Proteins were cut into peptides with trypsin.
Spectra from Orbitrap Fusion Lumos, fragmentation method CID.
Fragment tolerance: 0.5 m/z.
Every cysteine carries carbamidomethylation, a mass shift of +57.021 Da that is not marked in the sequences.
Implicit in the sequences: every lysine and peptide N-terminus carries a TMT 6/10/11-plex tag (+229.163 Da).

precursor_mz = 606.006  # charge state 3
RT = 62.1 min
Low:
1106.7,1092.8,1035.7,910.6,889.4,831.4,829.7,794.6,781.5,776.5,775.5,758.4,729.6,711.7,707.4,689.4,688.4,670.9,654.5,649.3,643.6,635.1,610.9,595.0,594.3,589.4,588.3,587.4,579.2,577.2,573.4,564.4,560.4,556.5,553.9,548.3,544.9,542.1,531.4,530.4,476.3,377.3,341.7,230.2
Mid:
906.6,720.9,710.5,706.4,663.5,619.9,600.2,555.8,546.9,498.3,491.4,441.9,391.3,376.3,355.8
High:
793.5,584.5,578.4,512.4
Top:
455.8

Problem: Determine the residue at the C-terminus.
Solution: It is lysine (K).

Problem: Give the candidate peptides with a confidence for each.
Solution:
#1 VFPHAEISQSDK - 99%

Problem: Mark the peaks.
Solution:
b4²⁺: 355.8
y1: 376.3
y1 M+1: 377.3
b5²⁺: 391.3
b6²⁺: 455.8
b2: 476.3
y2: 491.4
b7²⁺: 512.4
b8-H2O²⁺: 546.9
y8²⁺: 553.9
b8²⁺: 555.8
y3-H2O: 560.4
b3: 573.4
y3: 578.4
y3 M+1: 579.2
precursor-H2O³⁺: 600.2
b9²⁺: 619.9
b10-H2O²⁺: 654.5
b10²⁺: 663.5
y10²⁺: 670.9
y4-H2O: 688.4
y4: 706.4
y4 M+1: 707.4
b4: 710.5
b4 M+1: 711.7
b11²⁺: 720.9
y5-H2O: 775.5
b5: 781.5
y5: 793.5
y5 M+1: 794.6
y6: 906.6
b6: 910.6
y7: 1035.7
b8-H2O: 1092.8
y8: 1106.7